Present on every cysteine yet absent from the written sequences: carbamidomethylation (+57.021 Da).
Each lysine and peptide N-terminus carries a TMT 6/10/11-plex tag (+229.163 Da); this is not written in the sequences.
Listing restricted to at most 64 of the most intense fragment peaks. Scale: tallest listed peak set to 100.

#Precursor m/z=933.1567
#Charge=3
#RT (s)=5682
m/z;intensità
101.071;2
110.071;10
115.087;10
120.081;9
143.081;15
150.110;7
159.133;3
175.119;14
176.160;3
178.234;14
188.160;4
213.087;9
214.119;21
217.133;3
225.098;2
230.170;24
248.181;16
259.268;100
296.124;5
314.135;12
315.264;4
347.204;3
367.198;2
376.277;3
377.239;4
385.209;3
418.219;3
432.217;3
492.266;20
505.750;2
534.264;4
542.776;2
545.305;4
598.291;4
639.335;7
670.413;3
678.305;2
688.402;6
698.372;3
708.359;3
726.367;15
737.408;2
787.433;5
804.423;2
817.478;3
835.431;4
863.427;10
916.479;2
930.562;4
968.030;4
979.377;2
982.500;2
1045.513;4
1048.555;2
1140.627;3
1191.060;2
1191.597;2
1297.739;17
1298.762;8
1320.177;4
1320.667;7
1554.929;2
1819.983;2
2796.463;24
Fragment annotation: y(1) +R at 175.12, y(4) +QIE at 545.31, y(6) +LE at 787.43, y(7) +E at 916.48, y(8) +E at 1045.51, y(14)^2 at 968.03, b(1) +F at 377.24, b(2) +D at 492.27, b(3) +F at 639.34, b(4) +S at 726.37, b(5) +H at 863.43, b(5)^2 at 432.22, b(6)^2 +F at 505.75, b(7)^2 +G at 534.26, b(8)^2 +Q at 598.29, b(4)-18 at 708.36, a(4) at 698.37, a(5) at 835.43, imm. Q at 101.07, imm. H at 110.07, imm. F at 120.08, whole tag at 230.17
Leading candidate: FDFSHFGQVTKEELEQIER
Match confidence: high
Elemental formula: C121[13C]8H195N29[15N]2O38
Theoretical neutral mass: 2796.4488 Da
Matched intensity: 31%
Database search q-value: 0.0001
Protein match: Alanine--tRNA ligase (alaS, O34526)
Protein positions: 598-616
Order taken from the database: V9-K11, L14-E15, Q16-E18

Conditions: This sample is of Bacillus subtilis PY79 origin. The sample: strain: PY79; material: mature spores; extract: high pH reversed-phase peptide fraction; fraction: 5. Protein digestion was performed with trypsin. MS used: Orbitrap Fusion.